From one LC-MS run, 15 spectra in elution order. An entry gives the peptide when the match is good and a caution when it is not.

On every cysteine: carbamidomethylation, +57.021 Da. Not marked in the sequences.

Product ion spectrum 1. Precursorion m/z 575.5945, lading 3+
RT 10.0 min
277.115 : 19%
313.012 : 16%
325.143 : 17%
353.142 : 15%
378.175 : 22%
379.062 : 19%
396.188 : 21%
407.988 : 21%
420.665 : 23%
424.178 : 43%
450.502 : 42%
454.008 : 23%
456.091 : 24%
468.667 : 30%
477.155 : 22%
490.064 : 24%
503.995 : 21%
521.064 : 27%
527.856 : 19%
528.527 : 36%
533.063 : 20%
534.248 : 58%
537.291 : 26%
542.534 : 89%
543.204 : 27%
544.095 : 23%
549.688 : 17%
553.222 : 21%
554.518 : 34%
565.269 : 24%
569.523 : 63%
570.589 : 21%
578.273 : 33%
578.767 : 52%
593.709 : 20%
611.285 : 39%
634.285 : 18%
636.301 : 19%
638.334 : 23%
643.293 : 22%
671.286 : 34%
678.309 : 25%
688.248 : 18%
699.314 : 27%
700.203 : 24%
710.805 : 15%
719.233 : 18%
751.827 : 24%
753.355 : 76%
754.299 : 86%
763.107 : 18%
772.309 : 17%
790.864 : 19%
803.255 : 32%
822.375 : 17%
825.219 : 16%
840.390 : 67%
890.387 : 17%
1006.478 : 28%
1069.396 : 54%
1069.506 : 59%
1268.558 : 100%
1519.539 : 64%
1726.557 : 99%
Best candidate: QPSGAESDISDTPQHR (confidence 90%)
Peak annotations: 754.299 (b8-H2O); 753.355 (y6); 840.390 (y7); 424.178 (b5-NH3); 578.273 (y10++); 537.291 (y4); 678.309 (y12++); 638.334 (y5); 553.222 (b6-NH3); 634.285 (y11-NH3++); 822.375 (y7-H2O); 772.309 (b8); 353.142 (b4-NH3)

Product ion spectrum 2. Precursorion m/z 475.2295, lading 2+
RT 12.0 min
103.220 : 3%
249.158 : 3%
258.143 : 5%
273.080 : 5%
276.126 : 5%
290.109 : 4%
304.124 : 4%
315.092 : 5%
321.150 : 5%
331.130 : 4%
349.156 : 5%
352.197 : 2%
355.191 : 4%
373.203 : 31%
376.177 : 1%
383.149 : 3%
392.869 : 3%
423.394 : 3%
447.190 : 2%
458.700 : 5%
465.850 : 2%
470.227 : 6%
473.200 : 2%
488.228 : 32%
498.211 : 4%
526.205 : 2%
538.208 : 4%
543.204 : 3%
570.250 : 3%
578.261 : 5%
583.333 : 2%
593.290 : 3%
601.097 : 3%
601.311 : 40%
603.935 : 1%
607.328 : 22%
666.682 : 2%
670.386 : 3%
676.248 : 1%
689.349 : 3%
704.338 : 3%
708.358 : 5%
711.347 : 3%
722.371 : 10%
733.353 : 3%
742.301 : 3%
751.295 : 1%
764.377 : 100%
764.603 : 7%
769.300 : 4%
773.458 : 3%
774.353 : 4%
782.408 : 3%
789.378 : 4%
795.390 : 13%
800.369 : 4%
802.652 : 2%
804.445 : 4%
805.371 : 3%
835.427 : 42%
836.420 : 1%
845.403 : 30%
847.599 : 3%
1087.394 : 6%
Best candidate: NAYIDPEK (confidence 99%)
Peak annotations: 764.377 (y6); 835.427 (y7); 601.311 (y5); 488.228 (y4); 373.203 (y3); 470.227 (y4-H2O); 349.156 (b3); 321.150 (a3); 258.143 (y2-H2O); 355.191 (y3-H2O)

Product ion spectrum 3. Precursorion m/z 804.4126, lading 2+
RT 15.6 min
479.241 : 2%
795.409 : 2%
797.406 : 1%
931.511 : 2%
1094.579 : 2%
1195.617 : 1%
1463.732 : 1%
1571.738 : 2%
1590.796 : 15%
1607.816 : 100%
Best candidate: QGNLTYPDKIETTK (confidence 60%); other (confidence 40%)
Peak annotations: 931.511 (y8); 795.409 (precursor-H2O++); 1094.579 (y9); 1195.617 (y10)

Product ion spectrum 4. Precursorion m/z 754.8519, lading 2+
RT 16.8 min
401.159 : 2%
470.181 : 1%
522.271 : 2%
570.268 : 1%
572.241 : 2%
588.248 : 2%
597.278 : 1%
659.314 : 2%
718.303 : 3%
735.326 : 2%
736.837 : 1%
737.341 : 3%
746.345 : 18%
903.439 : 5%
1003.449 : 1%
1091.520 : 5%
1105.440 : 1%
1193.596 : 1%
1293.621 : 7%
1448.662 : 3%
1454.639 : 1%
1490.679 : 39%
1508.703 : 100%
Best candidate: QSTTSTFPHAFER (confidence 90%)
Peak annotations: 1508.703 (precursor); 746.345 (precursor-NH3++); 1293.621 (y11); 1091.520 (y9); 903.439 (y7); 735.326 (b7-H2O); 522.271 (y4); 401.159 (b4-NH3); 659.314 (y5); 588.248 (b6-H2O)

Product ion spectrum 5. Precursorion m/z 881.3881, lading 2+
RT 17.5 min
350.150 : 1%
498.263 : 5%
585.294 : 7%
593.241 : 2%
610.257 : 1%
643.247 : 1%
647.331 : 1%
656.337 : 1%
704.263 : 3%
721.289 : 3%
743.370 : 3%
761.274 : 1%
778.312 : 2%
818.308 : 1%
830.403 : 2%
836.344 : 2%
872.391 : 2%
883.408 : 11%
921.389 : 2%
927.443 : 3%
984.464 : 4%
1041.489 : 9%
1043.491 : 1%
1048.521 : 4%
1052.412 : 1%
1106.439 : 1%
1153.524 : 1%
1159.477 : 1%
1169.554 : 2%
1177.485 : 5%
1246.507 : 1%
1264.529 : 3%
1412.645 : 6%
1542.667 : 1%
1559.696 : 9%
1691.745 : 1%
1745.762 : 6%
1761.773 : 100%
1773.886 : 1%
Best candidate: AMFENQGGPSSASPEPR (confidence 99%)
Peak annotations: 1761.773 (precursor); 1041.489 (y11); 1559.696 (y15); 585.294 (y5); 1412.645 (y14); 498.263 (y4); 1177.485 (b12); 984.464 (y10); 704.263 (b6-NH3); 927.443 (y9); 721.289 (b6); 743.370 (y7); 1264.529 (b13); 1169.554 (y12); 778.312 (b7); 593.241 (b5); 872.391 (precursor-H2O++); 830.403 (y8); 1159.477 (b12-H2O); 1542.667 (y15-NH3); 761.274 (b7-NH3); 656.337 (y6); 350.150 (b3); 1106.439 (b11); 818.308 (b8-NH3); 1246.507 (b13-H2O)

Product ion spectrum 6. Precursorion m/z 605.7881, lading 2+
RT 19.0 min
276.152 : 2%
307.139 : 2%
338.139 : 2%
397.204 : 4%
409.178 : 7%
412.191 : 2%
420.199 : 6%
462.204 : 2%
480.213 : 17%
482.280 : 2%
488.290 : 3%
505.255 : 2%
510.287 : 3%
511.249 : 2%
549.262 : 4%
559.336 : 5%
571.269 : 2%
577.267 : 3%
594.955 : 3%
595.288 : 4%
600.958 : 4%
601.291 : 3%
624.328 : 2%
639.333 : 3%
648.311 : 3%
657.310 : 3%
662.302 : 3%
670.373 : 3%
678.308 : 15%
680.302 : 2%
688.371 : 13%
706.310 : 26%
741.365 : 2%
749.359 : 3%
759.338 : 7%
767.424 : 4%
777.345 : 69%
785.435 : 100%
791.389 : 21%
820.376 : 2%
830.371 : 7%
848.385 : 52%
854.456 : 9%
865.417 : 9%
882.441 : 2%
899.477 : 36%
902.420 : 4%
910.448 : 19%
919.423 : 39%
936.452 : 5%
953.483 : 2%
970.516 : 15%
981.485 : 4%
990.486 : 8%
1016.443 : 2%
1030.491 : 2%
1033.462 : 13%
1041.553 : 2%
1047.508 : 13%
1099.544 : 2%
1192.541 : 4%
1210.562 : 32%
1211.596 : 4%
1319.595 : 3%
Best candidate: YGAQLEEICK (confidence 90%)
Peak annotations: 1210.562 (precursor); 791.389 (y6); 678.308 (y5); 1047.508 (y9); 990.486 (y8); 549.262 (y4); 902.420 (y7-NH3); 662.302 (b6); 307.139 (y2); 1030.491 (y9-NH3)
Likely also present: EAHAAPEAAANPEAVIEK, 3+, precursor 606.63. Ions: 276.152 (y2); 409.178 (b4); 480.213 (b5); 559.336 (y5); 577.267 (b6); 706.310 (b7); 777.345 (b8); 785.435 (y7); 848.385 (b9); 899.477 (y8); 919.423 (b10); 970.516 (y9); 1033.462 (b11); 1041.553 (y10)

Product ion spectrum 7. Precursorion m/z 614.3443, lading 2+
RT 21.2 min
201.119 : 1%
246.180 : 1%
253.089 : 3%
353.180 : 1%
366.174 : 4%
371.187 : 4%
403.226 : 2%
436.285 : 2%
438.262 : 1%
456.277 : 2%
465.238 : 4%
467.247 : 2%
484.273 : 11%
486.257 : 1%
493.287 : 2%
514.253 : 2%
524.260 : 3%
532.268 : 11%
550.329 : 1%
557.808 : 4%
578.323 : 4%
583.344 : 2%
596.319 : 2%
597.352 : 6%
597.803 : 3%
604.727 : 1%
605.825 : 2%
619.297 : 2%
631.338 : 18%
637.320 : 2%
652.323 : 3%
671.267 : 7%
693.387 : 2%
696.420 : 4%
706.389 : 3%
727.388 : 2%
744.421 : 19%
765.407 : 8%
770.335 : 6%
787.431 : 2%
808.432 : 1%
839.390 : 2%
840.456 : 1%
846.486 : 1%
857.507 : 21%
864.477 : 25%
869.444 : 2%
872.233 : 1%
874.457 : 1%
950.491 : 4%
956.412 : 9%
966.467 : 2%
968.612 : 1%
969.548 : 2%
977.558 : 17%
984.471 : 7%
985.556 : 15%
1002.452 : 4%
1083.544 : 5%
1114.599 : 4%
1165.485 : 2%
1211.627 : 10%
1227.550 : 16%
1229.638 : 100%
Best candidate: LEQLLVEQQK (confidence 99%)
Peak annotations: 857.507 (y7); 744.421 (y6); 631.338 (y5); 985.556 (y8); 484.273 (b4); 532.268 (y4); 597.352 (b5); 557.808 (y9++); 371.187 (b3); 1114.599 (y9); 696.420 (b6); 493.287 (y8++); 456.277 (a4); 514.253 (y4-H2O); 467.247 (b4-NH3); 605.825 (precursor-NH3++); 403.226 (y3); 727.388 (y6-NH3); 353.180 (b3-H2O); 808.432 (b7-NH3)
Likely also present: DHIVLQYDVK, 2+, precursor 615.32. Ions: 246.180 (y2); 253.089 (b2); 366.174 (b3); 465.238 (b4); 578.323 (b5); 652.323 (y5); 765.407 (y6); 864.477 (y7); 869.444 (b7); 977.558 (y8); 984.471 (b8); 1083.544 (b9)

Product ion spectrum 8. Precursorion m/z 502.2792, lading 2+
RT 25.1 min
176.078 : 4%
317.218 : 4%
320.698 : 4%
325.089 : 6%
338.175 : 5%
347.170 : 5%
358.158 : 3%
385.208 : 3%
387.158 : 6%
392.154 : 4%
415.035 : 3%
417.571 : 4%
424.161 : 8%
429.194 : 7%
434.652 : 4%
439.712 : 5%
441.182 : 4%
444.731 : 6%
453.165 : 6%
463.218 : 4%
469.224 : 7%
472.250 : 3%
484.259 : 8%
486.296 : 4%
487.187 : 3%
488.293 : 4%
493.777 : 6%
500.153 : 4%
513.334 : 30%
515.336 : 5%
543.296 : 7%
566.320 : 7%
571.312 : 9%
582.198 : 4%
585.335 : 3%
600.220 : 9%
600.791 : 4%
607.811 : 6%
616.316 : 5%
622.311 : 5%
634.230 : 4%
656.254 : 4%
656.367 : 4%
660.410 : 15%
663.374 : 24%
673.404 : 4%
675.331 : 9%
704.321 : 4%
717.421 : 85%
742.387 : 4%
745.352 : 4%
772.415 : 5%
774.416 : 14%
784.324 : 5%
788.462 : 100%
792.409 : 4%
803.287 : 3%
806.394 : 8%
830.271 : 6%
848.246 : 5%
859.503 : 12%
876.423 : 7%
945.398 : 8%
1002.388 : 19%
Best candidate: GSAAGFPVLGK (confidence 99%)
Peak annotations: 788.462 (y8); 717.421 (y7); 513.334 (y5); 660.410 (y6); 859.503 (y9); 493.777 (precursor-NH3++); 347.170 (int(AAGF)); 317.218 (y3)

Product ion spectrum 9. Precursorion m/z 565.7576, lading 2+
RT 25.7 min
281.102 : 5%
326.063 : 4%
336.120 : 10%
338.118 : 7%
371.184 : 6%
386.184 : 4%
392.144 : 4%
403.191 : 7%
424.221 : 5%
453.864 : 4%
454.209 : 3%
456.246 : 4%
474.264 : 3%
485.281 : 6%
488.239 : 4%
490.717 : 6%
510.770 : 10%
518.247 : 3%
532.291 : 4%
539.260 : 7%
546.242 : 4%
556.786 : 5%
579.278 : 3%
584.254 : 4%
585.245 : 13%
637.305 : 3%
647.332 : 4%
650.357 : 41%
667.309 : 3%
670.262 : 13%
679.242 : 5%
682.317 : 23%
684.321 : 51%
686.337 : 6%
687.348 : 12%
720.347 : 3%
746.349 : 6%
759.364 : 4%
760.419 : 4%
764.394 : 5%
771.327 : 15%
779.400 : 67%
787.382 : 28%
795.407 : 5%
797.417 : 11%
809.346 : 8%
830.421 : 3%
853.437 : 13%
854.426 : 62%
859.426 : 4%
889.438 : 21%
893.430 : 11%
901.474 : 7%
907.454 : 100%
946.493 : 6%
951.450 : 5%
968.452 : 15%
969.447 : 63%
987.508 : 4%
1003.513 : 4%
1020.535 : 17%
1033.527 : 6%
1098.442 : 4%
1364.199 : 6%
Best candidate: YDGIVECFK (confidence 90%)
Peak annotations: 682.317 (y5); 336.120 (b3); 795.407 (y6); 454.209 (y3)

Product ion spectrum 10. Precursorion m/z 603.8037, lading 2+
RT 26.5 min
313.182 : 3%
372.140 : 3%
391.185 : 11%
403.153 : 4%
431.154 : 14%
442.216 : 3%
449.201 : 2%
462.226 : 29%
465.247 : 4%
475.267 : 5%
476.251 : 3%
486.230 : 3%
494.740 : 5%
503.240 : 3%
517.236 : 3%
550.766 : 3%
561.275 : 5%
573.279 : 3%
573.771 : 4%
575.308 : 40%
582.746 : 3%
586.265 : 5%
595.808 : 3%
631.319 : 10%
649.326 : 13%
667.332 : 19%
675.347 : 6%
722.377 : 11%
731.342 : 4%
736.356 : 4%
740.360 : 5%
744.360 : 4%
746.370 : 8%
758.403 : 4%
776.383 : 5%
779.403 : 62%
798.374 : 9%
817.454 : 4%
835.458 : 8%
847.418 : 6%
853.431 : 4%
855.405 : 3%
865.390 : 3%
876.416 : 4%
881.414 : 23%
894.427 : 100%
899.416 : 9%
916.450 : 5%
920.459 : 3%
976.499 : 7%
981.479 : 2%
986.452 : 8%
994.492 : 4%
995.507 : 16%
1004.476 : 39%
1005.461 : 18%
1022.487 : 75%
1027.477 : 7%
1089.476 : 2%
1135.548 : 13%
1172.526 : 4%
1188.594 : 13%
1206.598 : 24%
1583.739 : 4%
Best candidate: ALQDGFLATDR (confidence 99%)
Peak annotations: 894.427 (y8); 1022.487 (y9); 779.403 (y7); 575.308 (y5); 1004.476 (y9-H2O); 462.226 (y4); 1206.598 (precursor); 1005.461 (y9-NH3); 1135.548 (y10); 391.185 (y3); 722.377 (y6); 876.416 (y8-H2O); 503.240 (y9-NH3++); 313.182 (b3)

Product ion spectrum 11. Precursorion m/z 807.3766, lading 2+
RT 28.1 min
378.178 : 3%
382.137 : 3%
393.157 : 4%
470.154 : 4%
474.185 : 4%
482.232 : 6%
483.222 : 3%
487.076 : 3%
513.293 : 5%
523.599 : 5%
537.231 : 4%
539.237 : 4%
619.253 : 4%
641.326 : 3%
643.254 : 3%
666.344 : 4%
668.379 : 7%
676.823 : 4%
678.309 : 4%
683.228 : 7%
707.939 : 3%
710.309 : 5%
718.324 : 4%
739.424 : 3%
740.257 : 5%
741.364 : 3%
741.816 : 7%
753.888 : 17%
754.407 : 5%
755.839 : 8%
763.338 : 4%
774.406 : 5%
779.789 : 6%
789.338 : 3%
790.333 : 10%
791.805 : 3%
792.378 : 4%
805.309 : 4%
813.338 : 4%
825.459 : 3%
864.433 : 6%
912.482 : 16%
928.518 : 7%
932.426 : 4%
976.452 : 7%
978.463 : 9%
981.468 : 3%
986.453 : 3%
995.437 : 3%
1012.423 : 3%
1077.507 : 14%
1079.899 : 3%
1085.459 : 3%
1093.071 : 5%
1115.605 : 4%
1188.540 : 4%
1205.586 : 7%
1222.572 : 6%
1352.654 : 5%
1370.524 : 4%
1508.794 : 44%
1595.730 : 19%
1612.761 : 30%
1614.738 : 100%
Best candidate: NFFQTDSALNETAR (confidence 90%)
Peak annotations: 1077.507 (y10); 1205.586 (y11); 976.452 (y9); 1352.654 (y12); 774.406 (y7); 1188.540 (y11-NH3); 676.823 (y12++); 741.364 (y13-H2O++)

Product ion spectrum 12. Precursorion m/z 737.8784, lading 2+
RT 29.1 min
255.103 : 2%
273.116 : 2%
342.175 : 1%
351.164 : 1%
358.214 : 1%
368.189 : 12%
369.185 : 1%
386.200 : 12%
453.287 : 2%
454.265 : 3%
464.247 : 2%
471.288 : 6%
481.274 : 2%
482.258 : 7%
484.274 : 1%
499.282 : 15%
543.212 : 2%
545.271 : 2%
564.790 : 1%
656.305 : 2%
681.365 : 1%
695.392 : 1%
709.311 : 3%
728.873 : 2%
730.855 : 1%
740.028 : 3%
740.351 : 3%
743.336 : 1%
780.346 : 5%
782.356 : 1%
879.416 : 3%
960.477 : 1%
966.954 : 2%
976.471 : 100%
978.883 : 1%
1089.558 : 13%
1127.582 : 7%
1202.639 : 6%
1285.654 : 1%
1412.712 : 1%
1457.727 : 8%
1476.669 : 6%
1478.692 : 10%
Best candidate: NGTLIPVACDISSK (confidence 90%)
Peak annotations: 976.471 (y9); 499.282 (b5); 1089.558 (y10); 386.200 (b4); 368.189 (b4-H2O); 482.258 (b5-NH3); 471.288 (a5); 1202.639 (y11); 780.346 (y7); 709.311 (y6); 879.416 (y8); 255.103 (b3-H2O); 656.305 (int(PVACDI)); 481.274 (b5-H2O); 273.116 (b3); 728.873 (precursor-H2O++); 545.271 (y10++); 1285.654 (y12-H2O); 695.392 (b7)

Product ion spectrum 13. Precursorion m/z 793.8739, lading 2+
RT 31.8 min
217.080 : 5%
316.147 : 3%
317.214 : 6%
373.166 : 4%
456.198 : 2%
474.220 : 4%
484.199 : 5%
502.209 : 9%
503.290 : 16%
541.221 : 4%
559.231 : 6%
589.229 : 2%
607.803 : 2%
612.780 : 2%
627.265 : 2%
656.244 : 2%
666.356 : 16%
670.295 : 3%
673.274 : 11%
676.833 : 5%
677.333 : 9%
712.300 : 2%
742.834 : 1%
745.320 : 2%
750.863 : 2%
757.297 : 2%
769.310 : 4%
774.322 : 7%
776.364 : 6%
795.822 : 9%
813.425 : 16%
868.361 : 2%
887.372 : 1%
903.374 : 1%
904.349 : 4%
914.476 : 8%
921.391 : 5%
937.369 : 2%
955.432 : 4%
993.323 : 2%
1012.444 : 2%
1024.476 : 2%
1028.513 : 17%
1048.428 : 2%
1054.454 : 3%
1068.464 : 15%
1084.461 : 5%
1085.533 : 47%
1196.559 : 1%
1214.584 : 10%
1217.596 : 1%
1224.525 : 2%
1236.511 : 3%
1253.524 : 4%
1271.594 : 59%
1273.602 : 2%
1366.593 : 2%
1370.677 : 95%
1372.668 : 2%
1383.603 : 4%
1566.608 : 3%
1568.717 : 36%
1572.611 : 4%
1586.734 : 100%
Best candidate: SEVGEGNTFYWIGK (confidence 99%)
Peak annotations: 1586.734 (precursor); 1370.677 (y12); 1271.594 (y11); 1085.533 (y9); 1028.513 (y8); 503.290 (y4); 666.356 (y5); 813.425 (y6); 673.274 (b7); 1214.584 (y10); 677.333 (y12-NH3++); 502.209 (b5); 914.476 (y7); 774.322 (b8); 559.231 (b6); 317.214 (y3); 217.080 (b2); 921.391 (b9); 676.833 (y12-H2O++); 484.199 (b5-H2O); 1084.461 (b10); 541.221 (b6-H2O); 373.166 (b4); 1383.603 (b12); 1253.524 (b11-NH3); 904.349 (b9-NH3); 316.147 (b3); 757.297 (b8-NH3); 1366.593 (b12-NH3); 656.244 (b7-NH3); 607.803 (y10++); 1196.559 (y10-H2O); 903.374 (b9-H2O)

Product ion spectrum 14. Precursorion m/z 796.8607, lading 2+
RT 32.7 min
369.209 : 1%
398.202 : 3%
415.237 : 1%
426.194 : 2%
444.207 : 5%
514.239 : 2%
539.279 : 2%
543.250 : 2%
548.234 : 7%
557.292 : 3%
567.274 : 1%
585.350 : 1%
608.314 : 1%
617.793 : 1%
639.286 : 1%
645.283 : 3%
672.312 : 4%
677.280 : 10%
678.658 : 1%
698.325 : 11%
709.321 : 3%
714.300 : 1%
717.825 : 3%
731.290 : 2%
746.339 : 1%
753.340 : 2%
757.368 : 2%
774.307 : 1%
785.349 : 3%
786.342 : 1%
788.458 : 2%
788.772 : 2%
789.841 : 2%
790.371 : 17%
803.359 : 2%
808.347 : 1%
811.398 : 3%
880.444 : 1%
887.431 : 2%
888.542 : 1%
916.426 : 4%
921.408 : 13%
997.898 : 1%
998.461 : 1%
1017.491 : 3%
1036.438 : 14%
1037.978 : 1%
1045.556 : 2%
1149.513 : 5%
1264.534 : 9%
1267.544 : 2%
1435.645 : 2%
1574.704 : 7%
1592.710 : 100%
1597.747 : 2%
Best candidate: SAGLDIDMLEGGDSGR (confidence 99%)
Peak annotations: 1592.710 (precursor); 790.371 (y8); 1036.438 (y10); 921.408 (y9); 677.280 (y7); 1264.534 (y12); 548.234 (y6); 1149.513 (y11); 444.207 (b5); 916.426 (b9); 672.312 (b7); 785.349 (b8-H2O); 709.321 (y14-NH3++); 717.825 (y14++); 557.292 (b6); 753.340 (y15++); 803.359 (b8); 539.279 (b6-H2O); 426.194 (b5-H2O)

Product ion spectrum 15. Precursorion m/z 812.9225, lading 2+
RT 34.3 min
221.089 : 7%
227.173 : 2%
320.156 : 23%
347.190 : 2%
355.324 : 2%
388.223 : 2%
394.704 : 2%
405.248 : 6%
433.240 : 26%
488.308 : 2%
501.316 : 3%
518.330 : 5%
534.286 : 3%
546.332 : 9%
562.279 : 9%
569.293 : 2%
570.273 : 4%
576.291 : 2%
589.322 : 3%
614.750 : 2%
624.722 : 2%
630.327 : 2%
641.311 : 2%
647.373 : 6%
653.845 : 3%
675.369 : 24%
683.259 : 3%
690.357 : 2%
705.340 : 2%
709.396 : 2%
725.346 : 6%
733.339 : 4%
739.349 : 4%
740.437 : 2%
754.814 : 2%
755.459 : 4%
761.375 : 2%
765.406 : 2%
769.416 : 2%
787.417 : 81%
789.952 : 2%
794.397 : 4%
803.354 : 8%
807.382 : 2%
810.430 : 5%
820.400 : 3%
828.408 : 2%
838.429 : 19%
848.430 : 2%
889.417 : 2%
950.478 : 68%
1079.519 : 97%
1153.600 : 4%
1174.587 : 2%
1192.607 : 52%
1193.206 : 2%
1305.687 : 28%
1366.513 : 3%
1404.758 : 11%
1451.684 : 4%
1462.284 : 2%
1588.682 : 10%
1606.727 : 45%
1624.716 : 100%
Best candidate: GYVLIEYPTLEEAK (confidence 99%)
Peak annotations: 1079.519 (y9); 787.417 (y7); 950.478 (y8); 1192.607 (y10); 1305.687 (y11); 433.240 (b4); 675.369 (b6); 320.156 (b3); 838.429 (b7); 1404.758 (y12); 546.332 (b5); 221.089 (b2); 647.373 (a6); 405.248 (a4); 518.330 (a5); 810.430 (a7); 570.273 (int(PTLEE)); 589.322 (y5); 347.190 (y3); 769.416 (y7-H2O); 641.311 (int(PTLEEA)); 690.357 (y6); 1174.587 (y10-H2O); 227.173 (int(LI))

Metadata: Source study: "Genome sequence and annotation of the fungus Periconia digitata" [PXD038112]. Species sampled: Periconia digitata. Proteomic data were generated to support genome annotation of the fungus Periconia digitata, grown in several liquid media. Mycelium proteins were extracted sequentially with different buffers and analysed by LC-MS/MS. Recorded for this sample: strain: Y3 (CNCM I-4278); material: mycelium. The protease used was trypsin. The measurements were made on timsTOF Pro.